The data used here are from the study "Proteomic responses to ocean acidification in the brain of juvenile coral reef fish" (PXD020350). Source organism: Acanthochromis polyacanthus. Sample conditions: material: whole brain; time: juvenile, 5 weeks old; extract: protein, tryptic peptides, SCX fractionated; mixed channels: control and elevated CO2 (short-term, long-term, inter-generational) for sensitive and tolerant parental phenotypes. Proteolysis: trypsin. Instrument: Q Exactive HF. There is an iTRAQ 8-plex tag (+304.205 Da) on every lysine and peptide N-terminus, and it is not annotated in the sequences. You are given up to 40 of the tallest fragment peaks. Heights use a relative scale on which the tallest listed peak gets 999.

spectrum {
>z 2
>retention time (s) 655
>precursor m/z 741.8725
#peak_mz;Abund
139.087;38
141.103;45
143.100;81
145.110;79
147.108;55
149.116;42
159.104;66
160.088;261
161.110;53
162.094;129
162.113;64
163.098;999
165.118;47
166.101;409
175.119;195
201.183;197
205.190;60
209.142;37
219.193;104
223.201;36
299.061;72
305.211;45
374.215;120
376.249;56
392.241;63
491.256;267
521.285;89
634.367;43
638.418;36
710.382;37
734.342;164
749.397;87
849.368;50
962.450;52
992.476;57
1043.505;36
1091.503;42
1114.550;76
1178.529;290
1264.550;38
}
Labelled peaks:
175.119 → y1 +R
491.256 → y5
734.342 → y7 +QD
849.368 → y8 +D
962.450 → y9 +I
1091.503 → y10 +E
392.241 → b1 +S
521.285 → b2 +E
634.367 → b3 +I
749.397 → b4 +D
992.476 → b6 +QD
305.211 → cleaved tag
Assignment: SEIDQDSASAR - 0.99
Mods: only the fixed ones
Calculated monoisotopic mass: 1481.7265 Da
Precursor mass error: +2.7 ppm
Matched intensity: 24%
Bond coverage: 6 of 10
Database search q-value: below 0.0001
Measured neutral mass: 1481.730 Da
Order not shown by the fragments: Q5-D6, S7-A10